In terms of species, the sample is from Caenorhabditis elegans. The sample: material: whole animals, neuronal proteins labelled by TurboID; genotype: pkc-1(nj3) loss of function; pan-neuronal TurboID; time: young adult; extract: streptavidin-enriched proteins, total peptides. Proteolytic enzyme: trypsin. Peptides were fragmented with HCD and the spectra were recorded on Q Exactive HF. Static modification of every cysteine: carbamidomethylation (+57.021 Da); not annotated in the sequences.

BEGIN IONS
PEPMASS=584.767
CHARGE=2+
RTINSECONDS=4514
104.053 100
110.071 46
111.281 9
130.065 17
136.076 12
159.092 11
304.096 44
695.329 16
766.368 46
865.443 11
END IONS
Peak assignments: 695.329 y6, 766.368 y7, 865.443 y8, 304.096 b3, 104.053 imm. M
Candidate peptides:
#1 DGMVATGDQFK - 0.90
Formula: C49H77N13O18S | Explained intensity: 70% | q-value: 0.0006 | Taxon: Caenorhabditis elegans